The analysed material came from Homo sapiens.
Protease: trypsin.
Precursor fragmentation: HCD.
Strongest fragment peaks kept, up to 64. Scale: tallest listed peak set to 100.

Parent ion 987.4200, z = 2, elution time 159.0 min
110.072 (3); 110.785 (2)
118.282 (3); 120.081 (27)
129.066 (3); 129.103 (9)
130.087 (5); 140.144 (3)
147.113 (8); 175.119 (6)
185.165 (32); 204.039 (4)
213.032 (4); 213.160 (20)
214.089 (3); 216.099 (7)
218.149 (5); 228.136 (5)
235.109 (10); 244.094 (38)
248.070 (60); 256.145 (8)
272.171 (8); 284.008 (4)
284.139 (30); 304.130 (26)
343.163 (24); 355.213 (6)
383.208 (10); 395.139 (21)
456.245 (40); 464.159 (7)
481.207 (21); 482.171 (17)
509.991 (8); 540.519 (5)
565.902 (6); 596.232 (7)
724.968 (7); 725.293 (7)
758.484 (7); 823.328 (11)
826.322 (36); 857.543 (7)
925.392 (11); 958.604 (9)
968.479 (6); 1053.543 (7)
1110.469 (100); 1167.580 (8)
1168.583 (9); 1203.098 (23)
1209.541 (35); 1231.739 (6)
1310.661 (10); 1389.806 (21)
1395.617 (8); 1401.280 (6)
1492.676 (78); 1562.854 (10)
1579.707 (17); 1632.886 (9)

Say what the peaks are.
147.113: y1 +K | 481.207: y4 +C(+57.02)SS | 596.232: y5 +D | 826.322: y7 +TE | 925.392: y8 +V | 1110.469: y10 +GQ | 1209.541: y11 +V | 1395.617: y12 +W | 1492.676: y13 +P | 1579.707: y14 +S | 248.070: b2 +SC(+57.02) | 395.139: b3 +F | 482.171: b4 +S | 129.103: y1-18 | 130.087: y1-17 | 464.159: b4-18 | 228.136: internal QV | 235.109: internal FS | 256.145: internal PW-28 | 284.139: internal PW | 383.208: internal PWV | 120.081: Imm-F

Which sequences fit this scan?
SC(+57.02)FSPWVGQVTEDC(+57.02)SSK, probability 99%

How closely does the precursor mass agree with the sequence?
The computed m/z is 987.4220; the error is therefore -2.1 ppm.

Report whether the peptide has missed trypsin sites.
No missed cleavages.